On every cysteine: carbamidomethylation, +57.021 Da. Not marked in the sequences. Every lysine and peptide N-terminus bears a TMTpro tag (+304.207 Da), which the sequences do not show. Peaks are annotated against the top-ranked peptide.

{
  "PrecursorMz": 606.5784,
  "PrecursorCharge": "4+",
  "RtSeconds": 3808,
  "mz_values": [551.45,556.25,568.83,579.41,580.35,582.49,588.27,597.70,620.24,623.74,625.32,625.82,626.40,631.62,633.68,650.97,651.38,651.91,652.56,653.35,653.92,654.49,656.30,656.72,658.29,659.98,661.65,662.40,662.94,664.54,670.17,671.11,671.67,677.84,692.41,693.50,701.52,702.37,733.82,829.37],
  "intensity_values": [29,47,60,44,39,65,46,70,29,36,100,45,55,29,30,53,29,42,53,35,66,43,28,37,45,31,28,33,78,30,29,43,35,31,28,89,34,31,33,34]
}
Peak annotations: y4 at 556.25, y7 at 829.37
Matches:
1. KVNWIGCQGSEPHFR, probability 0.98
Modifications: only the fixed ones
Calculated mass: 2422.2825 Da
Error: +0.8 ppm
Backbone bonds with an ion: 2 of 14
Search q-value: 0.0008
Measured neutral mass: 2422.284 Da
Residues the ladder does not order: K1-Q8, G9-E11, P12-R15

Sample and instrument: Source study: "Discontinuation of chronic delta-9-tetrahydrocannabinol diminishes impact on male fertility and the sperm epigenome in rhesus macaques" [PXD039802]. The sample material stems from Macaca mulatta. Sample details: run type: fraction series; material: seminal fluid; mixed conditions: pre-THC, moderate THC, heavy THC and post-discontinuation samples plus pooled reference. Digestion protease: trypsin. The peptides were measured on Orbitrap Fusion. Fragment tolerance: 0.5 m/z.